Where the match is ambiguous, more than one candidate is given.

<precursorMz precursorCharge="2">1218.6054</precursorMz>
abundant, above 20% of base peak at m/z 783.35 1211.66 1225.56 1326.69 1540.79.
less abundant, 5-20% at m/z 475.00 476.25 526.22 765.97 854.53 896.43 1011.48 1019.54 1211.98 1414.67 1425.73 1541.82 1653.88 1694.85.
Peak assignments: 854.53: y7 | 1211.66: y10 +PEM | 1326.69: y11 +D | 1540.79: y13 +DV | 1653.88: y14 +L | 526.22: b5 | 783.35: b7 +KE | 896.43: b8 +L | 1011.48: b9 +D | 1225.56: b11 +VD
Peptide: IN[-17.0265]GEEKELDVDPEMPLLWAVR
Estimated confidence: less likely
Runners-up: nothing close
Precursor neutral mass: 2435.196 Da

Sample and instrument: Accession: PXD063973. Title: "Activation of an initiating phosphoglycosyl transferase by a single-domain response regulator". organism=Myxococcus xanthus DK 1622. Sample details: strain: DK1622 background; material: cells. Proteolysis: trypsin. Instrument used: Orbitrap Exploris 480. Fragmentation used: HCD.